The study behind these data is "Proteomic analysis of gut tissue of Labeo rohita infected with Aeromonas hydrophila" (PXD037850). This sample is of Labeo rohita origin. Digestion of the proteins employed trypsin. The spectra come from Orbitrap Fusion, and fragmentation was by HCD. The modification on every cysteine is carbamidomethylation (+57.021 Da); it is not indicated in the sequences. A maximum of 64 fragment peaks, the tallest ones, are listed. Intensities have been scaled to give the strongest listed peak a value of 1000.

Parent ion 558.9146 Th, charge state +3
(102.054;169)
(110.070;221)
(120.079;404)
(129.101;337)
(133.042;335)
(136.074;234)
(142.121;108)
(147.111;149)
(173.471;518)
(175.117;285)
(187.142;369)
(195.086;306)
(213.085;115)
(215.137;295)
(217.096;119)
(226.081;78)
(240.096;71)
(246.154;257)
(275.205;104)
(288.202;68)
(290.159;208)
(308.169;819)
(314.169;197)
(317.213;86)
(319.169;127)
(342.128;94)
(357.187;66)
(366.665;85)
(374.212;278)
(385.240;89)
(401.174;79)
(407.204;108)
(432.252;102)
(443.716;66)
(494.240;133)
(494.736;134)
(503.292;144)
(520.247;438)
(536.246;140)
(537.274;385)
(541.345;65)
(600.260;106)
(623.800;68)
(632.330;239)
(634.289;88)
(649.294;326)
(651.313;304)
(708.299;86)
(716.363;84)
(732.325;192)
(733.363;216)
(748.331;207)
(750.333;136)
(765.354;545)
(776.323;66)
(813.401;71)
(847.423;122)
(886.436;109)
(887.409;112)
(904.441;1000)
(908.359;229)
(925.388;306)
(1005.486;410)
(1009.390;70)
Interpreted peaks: 102.05 (immonium E) | 110.07 (immonium H) | 133.04 (immonium C(cam)) | 136.07 (immonium Y) | 175.12 (y1+) | 195.09 (b2+) | 213.09 (int(PD)) | 246.15 (y2+) | 290.16 (b3-H2O+) | 308.17 (b3+) | 342.13 (int(PDE)) | 357.19 (y3-NH3+) | 366.67 (b7-H2O++) | 374.21 (y3+) | 520.25 (b5+) | 537.27 (y4+) | 634.29 (y5-NH3+) | 649.29 (b6+) | 651.31 (y5+) | 732.33 (b7-H2O+) | 748.33 (y6-NH3+) | 750.33 (b7+) | 765.35 (y6+) | 908.36 (y7-NH3+) | 925.39 (y7+)
Possible sequences:
1) HGIPDETCNNYQAR (confidence 99%)
PTMs: only the fixed ones; Calculated mass: 1673.7216 Da; Mass error: +0.2 ppm; Bond coverage: 11 of 13; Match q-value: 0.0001; Organism: Labeo rohita; Order not shown by the fragments: H1-G2, P4-D5